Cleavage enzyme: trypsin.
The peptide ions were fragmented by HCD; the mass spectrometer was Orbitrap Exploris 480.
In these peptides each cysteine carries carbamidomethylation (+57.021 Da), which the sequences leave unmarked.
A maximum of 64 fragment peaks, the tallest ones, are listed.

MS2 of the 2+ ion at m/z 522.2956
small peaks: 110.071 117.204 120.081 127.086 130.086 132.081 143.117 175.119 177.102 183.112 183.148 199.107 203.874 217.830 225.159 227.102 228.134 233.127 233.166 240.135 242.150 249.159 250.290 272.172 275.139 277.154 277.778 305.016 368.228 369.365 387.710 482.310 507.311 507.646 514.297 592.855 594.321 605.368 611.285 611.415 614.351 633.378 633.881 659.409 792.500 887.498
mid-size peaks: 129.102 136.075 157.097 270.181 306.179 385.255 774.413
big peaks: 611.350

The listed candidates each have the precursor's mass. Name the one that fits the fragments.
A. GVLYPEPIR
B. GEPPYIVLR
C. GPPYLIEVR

(A)
How many b and y ions does each candidate match? 10 for A, 1 for B and 1 for C.

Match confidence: firm, 99%
Labelled peaks: 129.102: a2; 136.075: imm Y; 157.097: b2; 175.119: y1; 199.107: int(PE-CO); 227.102: int(PE); 249.159: int(LY-CO); 270.181: b3; 277.154: int(LY); 306.179: y5++; 368.228: y3-NH3; 385.255: y3; 387.710: y6++; 514.297: y4; 594.321: y5-NH3; 611.350: y5; 774.413: y6; 887.498: y7